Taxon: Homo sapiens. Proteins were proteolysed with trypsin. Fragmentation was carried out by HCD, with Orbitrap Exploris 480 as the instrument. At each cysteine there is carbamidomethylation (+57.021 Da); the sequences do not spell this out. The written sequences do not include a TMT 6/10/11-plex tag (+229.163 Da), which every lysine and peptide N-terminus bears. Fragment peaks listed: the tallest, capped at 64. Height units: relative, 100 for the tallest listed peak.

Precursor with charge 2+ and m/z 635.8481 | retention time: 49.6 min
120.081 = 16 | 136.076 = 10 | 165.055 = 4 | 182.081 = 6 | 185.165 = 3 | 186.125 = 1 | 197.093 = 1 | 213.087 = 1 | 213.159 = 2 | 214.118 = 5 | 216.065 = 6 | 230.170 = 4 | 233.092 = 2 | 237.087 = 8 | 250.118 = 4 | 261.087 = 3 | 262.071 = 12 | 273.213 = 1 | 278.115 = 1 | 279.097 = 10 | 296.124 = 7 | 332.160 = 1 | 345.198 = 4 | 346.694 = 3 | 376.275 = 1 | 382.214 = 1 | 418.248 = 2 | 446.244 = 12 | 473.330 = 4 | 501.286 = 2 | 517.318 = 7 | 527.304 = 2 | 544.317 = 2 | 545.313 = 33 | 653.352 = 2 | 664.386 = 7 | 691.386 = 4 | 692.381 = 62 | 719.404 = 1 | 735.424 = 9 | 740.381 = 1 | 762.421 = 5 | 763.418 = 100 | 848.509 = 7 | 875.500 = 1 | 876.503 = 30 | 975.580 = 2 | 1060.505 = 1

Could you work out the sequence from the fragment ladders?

Taking the precursor at m/z 635.8481 with its charge of 2+, we get a neutral mass of 1269.682 Da.

b ions read from the N-terminal end; the starting point is a proton (1.007):
b1 345.198: +344.191 = D with the terminal +229.16
b2 446.244: +101.046 = T
b3 545.313: +99.069 = V
b4 692.381: +147.068 = F
b5 763.418: +71.037 = A
b6 876.503: +113.085 = L/I
Difference between MH+ less water and the last b ion: 376.18 = unidentified residues

What the steps support is DTVFAL[376.18]; they leave the rest open. Each L may be isoleucine.

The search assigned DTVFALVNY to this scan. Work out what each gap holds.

376.18 = VNY (calculated 376.175)
Total: 1269.681 Da calculated, 1269.682 Da from the precursor.

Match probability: 99%
Identified fragments:
imm F	120.081
imm Y	136.076
y(1)	182.081
internal LV-CO	185.165
internal VN-CO	186.125
internal LV	213.159
internal VN	214.118
cleaved tag	230.170
y(2)-H2O	278.115
y(2)-NH3	279.097
y(2)	296.124
b(1)	345.198
a(2)	418.248
b(2)	446.244
a(3)	517.318
b(3)-H2O	527.304
b(3)	545.313
a(4)	664.386
b(4)	692.381
a(5)	735.424
b(5)	763.418
a(6)	848.509
b(6)	876.503